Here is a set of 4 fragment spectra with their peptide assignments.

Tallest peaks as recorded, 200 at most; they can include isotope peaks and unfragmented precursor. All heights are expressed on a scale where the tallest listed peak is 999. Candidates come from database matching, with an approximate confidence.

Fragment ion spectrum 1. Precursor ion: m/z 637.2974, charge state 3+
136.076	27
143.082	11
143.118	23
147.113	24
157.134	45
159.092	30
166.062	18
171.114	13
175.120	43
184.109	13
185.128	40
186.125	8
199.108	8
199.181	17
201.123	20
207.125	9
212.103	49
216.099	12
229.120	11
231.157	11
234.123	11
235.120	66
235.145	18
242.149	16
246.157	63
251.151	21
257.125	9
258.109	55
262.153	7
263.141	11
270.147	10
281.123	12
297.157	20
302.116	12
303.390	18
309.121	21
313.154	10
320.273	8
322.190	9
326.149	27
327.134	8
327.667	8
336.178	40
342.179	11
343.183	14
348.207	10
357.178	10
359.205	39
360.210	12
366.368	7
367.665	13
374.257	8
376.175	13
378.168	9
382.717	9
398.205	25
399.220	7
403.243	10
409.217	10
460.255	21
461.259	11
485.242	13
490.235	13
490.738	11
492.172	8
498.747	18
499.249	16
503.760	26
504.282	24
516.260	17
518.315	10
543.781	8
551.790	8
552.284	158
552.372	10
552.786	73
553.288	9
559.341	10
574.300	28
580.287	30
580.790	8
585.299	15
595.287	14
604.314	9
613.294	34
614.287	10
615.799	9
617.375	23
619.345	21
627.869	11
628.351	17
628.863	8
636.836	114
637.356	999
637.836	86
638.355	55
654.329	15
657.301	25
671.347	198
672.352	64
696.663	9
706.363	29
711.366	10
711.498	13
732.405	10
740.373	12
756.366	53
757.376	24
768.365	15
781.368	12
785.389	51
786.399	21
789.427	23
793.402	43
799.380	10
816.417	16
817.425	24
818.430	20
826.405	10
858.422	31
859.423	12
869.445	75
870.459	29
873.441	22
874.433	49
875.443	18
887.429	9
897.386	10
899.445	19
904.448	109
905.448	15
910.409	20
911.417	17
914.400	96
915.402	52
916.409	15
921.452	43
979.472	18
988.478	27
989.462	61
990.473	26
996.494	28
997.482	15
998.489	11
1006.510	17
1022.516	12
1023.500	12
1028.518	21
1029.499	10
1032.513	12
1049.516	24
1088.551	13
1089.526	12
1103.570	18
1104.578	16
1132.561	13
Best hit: TPAQSGAWDPNNPNTPSR
Conf.: 99%
Identified fragments: 175.120 is y1; 262.153 is y2; 359.205 is y3; 460.255 is y4; 574.300 is y5; 671.347 is y6; 336.178 is y6(2+); 785.389 is y7; 899.445 is y8; 996.494 is y9; 498.747 is y9(2+); 199.108 is b2; 270.147 is b3; 398.205 is b4; 485.242 is b5; 613.294 is b7; 799.380 is b8; 914.400 is b9; 342.179 is y3-17; 654.329 is y6-17; 327.667 is y6-17(2+); 768.365 is y7-17; 979.472 is y9-17; 490.235 is y9-17(2+); 595.287 is b7-18; 781.368 is b8-18; 897.386 is b9-17; 171.114 is a2; 242.149 is a3; 585.299 is a7; 216.099 is int(SGA); 297.157 is int(PAQ); 313.154 is int(PNT); 326.149 is int(PNN); 327.134 is int(DPN); 159.092 is imm(W); 360.210 is y3 13C; 461.259 is y4 13C; 490.738 is y9-17(2+) 13C; 499.249 is y9(2+) 13C; 672.352 is y6 13C; 786.399 is y7 13C; 915.402 is b9 13C; 916.409 is b9 13C2

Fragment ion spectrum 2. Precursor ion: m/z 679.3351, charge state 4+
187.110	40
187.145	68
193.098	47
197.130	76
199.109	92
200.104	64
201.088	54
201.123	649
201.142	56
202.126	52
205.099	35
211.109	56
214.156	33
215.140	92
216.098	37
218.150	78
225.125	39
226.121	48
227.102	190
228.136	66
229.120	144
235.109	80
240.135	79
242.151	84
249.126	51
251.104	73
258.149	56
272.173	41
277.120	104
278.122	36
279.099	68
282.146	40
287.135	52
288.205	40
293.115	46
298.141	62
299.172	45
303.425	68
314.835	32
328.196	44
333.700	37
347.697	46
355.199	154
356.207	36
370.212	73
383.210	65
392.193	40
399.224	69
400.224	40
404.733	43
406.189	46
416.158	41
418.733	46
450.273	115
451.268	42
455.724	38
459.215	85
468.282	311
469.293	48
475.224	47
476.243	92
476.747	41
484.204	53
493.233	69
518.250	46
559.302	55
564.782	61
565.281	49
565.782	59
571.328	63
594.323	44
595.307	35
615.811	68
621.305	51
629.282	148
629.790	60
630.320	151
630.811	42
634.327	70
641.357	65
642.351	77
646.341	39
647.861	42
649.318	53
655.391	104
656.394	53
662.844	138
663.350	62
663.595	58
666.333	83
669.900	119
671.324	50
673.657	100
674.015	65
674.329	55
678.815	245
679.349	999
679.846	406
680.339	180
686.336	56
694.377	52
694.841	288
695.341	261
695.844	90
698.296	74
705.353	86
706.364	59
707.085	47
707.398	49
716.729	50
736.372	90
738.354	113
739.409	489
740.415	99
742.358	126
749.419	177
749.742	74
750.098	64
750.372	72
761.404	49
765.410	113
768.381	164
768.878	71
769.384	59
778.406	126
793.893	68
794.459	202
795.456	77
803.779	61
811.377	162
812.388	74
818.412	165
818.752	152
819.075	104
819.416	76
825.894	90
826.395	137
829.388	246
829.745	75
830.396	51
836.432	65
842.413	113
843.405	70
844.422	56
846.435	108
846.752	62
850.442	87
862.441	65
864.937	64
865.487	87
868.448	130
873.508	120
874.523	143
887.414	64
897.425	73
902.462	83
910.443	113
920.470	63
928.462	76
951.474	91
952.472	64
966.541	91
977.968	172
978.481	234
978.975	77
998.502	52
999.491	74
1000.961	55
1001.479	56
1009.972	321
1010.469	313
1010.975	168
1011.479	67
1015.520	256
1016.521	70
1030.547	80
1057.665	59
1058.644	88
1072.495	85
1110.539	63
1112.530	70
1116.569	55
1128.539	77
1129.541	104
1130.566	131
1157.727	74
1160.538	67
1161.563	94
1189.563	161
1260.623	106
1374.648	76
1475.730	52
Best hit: EVPEKLPEAADFGTTSSLHFVHM(+15.99)R
Conf.: 99%
Identified fragments: 459.215 is y3; 705.353 is y5; 842.413 is y6; 615.811 is y10(2+); 666.333 is y11(2+); 694.841 is y12(2+); 768.381 is y13(2+); 825.894 is y14(2+); 1009.972 is y18(2+); 673.657 is y18(3+); 1130.566 is y20(2+); 862.441 is y23(3+); 229.120 is b2; 641.357 is y5-64; 1112.530 is y9-17; 662.844 is y12-64(2+); 686.336 is y12-17(2+); 793.893 is y14-64(2+); 1000.961 is y18-18(2+); 1001.479 is y18-17(2+); 211.109 is b2-18; 928.462 is b18-17(2+); 201.123 is a2; 298.141 is int(PEA); 355.199 is int(PEK); 468.282 is int(PEKL); 484.204 is int(PEAAD); 694.377 is int(PEKLPE); 202.126 is a2 13C; 663.350 is y12-64(2+) 13C; 695.341 is y12(2+) 13C; 695.844 is y12(2+) 13C2; 768.878 is y13(2+) 13C; 769.384 is y13(2+) 13C2; 826.395 is y14(2+) 13C; 1010.469 is y18(2+) 13C; 1010.975 is y18(2+) 13C2; 1011.479 is y18(2+) 13C3

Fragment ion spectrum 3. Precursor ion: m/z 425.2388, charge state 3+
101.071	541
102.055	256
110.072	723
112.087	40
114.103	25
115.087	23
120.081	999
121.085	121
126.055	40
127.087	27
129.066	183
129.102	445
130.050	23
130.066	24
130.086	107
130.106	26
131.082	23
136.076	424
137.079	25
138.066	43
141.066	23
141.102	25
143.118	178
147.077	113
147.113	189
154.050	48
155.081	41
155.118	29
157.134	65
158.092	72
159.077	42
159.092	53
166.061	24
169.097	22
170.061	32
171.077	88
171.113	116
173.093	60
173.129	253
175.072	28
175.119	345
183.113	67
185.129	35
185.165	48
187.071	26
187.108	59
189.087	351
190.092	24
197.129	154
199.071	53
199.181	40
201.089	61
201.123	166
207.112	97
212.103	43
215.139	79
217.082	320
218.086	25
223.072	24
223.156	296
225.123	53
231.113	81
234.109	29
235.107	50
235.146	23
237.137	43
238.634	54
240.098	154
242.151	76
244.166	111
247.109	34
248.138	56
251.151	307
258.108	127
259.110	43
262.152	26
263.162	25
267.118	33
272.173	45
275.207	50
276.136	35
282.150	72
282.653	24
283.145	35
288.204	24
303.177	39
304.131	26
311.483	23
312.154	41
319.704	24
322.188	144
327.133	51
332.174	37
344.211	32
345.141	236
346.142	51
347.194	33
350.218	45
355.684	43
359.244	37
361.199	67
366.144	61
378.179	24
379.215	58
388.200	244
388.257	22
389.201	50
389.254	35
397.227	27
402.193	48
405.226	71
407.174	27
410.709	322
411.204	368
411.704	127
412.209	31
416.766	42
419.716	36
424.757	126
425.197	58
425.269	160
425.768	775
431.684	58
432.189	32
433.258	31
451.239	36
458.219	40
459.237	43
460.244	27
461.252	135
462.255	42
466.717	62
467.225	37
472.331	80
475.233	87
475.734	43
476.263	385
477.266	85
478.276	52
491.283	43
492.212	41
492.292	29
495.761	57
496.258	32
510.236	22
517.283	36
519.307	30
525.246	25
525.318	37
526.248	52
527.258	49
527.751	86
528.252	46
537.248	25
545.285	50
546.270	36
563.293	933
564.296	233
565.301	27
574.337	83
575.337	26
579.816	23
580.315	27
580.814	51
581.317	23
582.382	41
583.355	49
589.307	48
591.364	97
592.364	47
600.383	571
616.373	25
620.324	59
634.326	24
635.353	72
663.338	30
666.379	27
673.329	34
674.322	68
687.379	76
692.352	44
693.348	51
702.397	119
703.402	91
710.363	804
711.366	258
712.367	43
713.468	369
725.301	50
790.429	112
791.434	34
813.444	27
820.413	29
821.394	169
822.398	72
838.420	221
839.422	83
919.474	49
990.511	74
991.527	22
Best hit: IGLAEGLESEKK
Conf.: 90%
Identified fragments: 147.113 is y1; 275.207 is y2; 491.283 is y4; 620.324 is y5; 790.429 is y7; 919.474 is y8; 990.511 is y9; 495.761 is y9(2+); 580.814 is y11(2+); 171.113 is b2; 129.102 is y1-18; 130.086 is y1-17; 237.137 is y4-18(2+); 451.239 is y8-18(2+); 143.118 is a2; 102.055 is imm(E); 496.258 is y9(2+) 13C; 581.317 is y11(2+) 13C; 791.434 is y7 13C

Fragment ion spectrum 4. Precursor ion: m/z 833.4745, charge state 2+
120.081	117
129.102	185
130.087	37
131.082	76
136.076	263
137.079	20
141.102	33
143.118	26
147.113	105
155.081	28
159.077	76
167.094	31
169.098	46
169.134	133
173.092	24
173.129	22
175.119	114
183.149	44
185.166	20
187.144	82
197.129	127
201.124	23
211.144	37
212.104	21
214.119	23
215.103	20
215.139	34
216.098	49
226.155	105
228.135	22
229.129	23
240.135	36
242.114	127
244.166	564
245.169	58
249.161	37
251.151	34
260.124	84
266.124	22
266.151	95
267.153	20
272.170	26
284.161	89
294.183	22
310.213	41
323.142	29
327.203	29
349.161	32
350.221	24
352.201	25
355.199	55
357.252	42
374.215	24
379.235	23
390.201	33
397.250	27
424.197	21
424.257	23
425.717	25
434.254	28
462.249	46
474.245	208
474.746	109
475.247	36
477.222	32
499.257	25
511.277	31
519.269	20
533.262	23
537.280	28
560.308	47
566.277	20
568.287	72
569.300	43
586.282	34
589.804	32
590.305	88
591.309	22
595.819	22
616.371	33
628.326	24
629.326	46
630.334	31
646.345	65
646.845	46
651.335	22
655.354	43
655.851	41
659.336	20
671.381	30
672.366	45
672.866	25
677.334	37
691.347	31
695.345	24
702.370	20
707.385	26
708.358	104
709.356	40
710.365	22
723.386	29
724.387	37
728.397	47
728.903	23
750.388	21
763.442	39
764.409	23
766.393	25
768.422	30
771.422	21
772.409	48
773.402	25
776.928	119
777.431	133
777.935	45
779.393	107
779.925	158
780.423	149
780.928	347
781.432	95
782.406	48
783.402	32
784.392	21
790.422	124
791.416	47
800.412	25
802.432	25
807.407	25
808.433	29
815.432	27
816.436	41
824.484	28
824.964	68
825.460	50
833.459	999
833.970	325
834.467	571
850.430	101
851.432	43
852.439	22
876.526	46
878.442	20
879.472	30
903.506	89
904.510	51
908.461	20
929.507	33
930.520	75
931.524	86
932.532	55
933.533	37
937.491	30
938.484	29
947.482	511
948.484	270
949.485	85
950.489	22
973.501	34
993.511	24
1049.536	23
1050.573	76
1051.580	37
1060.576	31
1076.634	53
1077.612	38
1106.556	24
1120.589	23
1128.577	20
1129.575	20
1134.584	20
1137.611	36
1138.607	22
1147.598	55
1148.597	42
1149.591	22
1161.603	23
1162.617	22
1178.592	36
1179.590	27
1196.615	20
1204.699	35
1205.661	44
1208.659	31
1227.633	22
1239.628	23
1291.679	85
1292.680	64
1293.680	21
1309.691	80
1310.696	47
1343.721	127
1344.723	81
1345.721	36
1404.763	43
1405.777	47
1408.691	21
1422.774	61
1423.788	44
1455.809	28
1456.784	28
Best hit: LPGGHQTVLFSATLPK
Conf.: 99%
Identified fragments: 147.113 is y1; 244.166 is y2; 357.252 is y3; 616.371 is y6; 763.442 is y7; 876.526 is y8; 1076.634 is y10; 1204.699 is y11; 671.381 is y12(2+); 1455.809 is y14; 728.397 is y14(2+); 776.928 is y15(2+); 211.144 is b2; 462.249 is b5; 590.305 is b6; 691.347 is b7; 790.422 is b8; 903.506 is b9; 1050.573 is b10; 1137.611 is b11; 569.300 is b11(2+); 1208.659 is b12; 1309.691 is b13; 655.354 is b13(2+); 1422.774 is b14; 129.102 is y1-18; 130.087 is y1-17; 226.155 is y2-18; 768.422 is y15-17(2+); 772.409 is b8-18; 773.402 is b8-17; 1120.589 is b11-17; 560.308 is b11-18(2+); 595.819 is b12-18(2+); 1291.679 is b13-18; 646.345 is b13-18(2+); 1404.763 is b14-18; 183.149 is a2; 434.254 is a5; 824.964 is prec-17(2+); 212.104 is int(PGG); 242.114 is int(SAT-18); 260.124 is int(SAT); 349.161 is int(PGGH); 424.197 is int(GHQT); 477.222 is int(PGGHQ); 120.081 is imm(F); 245.169 is y2 13C; 591.309 is b6 13C; 646.845 is b13-18(2+) 13C; 655.851 is b13(2+) 13C; 728.903 is y14(2+) 13C; 777.431 is y15(2+) 13C; 777.935 is y15(2+) 13C2; 825.460 is prec-17(2+) 13C; 904.510 is b9 13C; 1051.580 is b10 13C; 1138.607 is b11 13C; 1292.680 is b13-18 13C; 1293.680 is b13-18 13C2; 1310.696 is b13 13C; 1405.777 is b14-18 13C; 1423.788 is b14 13C

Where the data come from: Sample origin: Homo sapiens. Conditions of this sample: material: cells; extract: anti-Flag immunoprecipitation. The digestion used trypsin. Spectra were acquired by HCD fragmentation; the instrument was Q Exactive HF.